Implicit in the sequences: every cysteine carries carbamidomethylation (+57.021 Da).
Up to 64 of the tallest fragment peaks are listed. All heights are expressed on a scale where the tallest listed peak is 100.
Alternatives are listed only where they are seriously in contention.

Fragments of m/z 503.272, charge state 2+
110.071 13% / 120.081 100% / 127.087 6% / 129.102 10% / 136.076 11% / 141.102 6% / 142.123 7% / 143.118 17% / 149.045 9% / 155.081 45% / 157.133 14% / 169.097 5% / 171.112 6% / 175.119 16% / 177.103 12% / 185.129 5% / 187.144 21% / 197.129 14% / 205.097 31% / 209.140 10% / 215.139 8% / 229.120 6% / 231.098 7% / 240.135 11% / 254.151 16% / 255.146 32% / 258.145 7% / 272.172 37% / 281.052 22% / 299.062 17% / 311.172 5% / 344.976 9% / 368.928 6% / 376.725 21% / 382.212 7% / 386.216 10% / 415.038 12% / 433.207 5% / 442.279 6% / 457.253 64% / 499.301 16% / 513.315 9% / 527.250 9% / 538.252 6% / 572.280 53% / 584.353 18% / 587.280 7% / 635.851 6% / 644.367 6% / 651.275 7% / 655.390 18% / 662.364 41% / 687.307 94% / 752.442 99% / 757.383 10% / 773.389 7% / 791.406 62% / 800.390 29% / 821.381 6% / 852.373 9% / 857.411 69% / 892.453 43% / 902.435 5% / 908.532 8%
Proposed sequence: ITEYLNPR
ID confidence: firm, 99%
Alternatives: nothing close
Modified residues: none | Share of listed intensity explained: 24% | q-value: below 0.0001 | Protein: GDP-polyphosphate phosphotransferase (ppk2, O05877) | Precursor neutral mass: 1004.529 Da | Stretches of unproven order: none
Peaks accounted for: 791.406 = y6 | 892.453 = y7 | 662.364 = y5 | 272.172 = y2 | 255.146 = y2-17 | 187.144 = a2 | 499.301 = y4 | 175.119 = y1 | 197.129 = b2-18 | 136.076 = imm. Y | 386.216 = y3 | 215.139 = b2 | 773.389 = y6-18
Looks chimeric with: FGLDDGQPR/2 at m/z 502.74, with 205.097 = b2 | 433.207 = b4 | 457.253 = y4 | 572.280 = y5 | 687.307 = y6 | 800.390 = y7 | 857.411 = y8

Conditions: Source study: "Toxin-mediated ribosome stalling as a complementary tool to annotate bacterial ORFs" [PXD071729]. Sample organism: Mycobacterium tuberculosis H37Rv. Peptides were generated by digestion with trypsin. The spectra were recorded on Orbitrap Eclipse.